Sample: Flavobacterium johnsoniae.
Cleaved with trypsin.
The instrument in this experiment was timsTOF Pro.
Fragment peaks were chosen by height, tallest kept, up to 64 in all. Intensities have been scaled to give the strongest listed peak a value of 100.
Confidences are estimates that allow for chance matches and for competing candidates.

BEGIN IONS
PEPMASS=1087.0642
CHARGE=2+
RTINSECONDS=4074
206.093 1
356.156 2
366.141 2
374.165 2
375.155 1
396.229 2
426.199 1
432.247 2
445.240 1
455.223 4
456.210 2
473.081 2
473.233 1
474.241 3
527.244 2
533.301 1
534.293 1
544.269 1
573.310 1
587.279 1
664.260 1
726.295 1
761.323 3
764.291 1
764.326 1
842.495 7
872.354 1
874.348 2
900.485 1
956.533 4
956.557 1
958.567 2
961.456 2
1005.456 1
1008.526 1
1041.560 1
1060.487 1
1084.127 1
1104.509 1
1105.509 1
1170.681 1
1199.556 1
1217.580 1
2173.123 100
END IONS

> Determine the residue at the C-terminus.
That is lysine (K).

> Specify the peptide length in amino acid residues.
Residue count: 21.

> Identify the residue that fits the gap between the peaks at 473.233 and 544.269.
The peaks are 71.036 apart, matching alanine (A) with residue mass 71.037.

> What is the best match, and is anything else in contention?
{"TGTNVAGC[Carbamidomethyl]ELTLNPVITSPTK": "firm"}

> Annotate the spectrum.
2173.123 parent, 842.495 y_8, 956.533 y_9, 455.223 b_5-H2O, 761.323 b_8, 527.244 b_6-NH3, 374.165 b_4, 432.247 y_4, 456.210 b_5-NH3, 356.156 b_4-H2O, 445.240 a_5, 1105.509 b_11 isotope, 544.269 b_6, 533.301 y_5, 900.485 y_17++, 1104.509 b_11, 872.354 b_9-H2O, 1170.681 y_11, 1199.556 b_12-H2O, 1217.580 b_12, 473.233 b_5

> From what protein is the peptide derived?
SprB (sprB, A1E5U5), residues 974 to 994.

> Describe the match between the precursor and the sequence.
Calculation gives m/z 1087.0621, hence an error of +1.9 ppm.